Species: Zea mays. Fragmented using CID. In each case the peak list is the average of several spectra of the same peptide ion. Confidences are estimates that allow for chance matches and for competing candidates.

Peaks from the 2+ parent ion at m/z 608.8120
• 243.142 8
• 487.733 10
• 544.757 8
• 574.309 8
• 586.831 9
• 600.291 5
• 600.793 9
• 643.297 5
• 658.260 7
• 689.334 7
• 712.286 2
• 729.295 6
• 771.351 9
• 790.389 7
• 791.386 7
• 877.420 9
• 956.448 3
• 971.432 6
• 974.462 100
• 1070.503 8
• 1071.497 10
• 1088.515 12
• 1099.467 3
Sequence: KNPSTDQEAVK (0.99)
PTMs: none | Explained intensity: 88% | Bonds covered: 9 of 10
Matched peaks:
| m/z | ion |
|---|---|
| 574.31 | y5 |
| 689.33 | y6 |
| 790.39 | y7 |
| 877.42 | y8 |
| 974.46 | y9 |
| 487.73 | y9++ |
| 1088.52 | y10 |
| 544.76 | y10++ |
| 243.14 | b2 |
| 643.30 | b6 |
| 771.35 | b7 |
| 971.43 | b9 |
| 1070.50 | b10 |
| 956.45 | y9-H2O |
| 1071.50 | y10-NH3 |
| 600.29 | precursor-NH3++ |
| 658.26 | int PSTDQE |
| 791.39 | y7 iso1 |